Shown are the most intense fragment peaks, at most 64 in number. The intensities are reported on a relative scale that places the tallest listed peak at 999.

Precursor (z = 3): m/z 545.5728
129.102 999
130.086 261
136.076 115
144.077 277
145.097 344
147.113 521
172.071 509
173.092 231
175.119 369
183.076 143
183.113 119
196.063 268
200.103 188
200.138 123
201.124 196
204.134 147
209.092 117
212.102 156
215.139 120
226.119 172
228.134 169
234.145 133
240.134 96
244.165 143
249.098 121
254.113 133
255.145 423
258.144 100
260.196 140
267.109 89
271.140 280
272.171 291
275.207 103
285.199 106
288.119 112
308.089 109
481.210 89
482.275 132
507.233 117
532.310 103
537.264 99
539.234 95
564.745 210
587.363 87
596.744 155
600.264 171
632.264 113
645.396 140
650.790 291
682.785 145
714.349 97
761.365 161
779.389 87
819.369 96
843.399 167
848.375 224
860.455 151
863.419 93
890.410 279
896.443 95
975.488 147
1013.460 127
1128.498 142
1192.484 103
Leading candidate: NGVTADSM[Oxidation]EEM[Oxidation]YKK
ID confidence: very strong, 99%
PTMs: oxidation on M8 and oxidation on M11 | Elemental formula: C66H107N17O27S2 | Precursor error: +0.1 ppm | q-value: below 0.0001 | Source protein: Large ribosomal subunit protein uL18 (rpl5b, Q6IQB1) | Protein's organism: Danio rerio
Assigned peaks:
- 129.10: y1-H2O
- 130.09: y1-NH3
- 136.08: immonium Y
- 144.08: a2
- 147.11: y1
- 172.07: b2
- 240.13: internal GVT-H2O
- 254.11: b3-NH3
- 258.14: internal GVT
- 271.14: b3
- 275.21: y2
- 288.12: internal TAD
- 507.23: y8-CH4SO++
- 539.23: y8++
- 564.75: y9-CH4SO++
- 596.74: y9++
- 600.26: y10-CH4SO++
- 632.26: y10++
- 650.79: y11-CH4SO++
- 682.79: y11++
- 714.35: y5
- 779.39: y6-CH4SO
- 1013.46: y8-CH4SO
- 1192.48: y9

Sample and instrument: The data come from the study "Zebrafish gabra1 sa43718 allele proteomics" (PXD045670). Source organism: Danio rerio. Proteins were cut into peptides with trypsin. The instrument used was Q Exactive.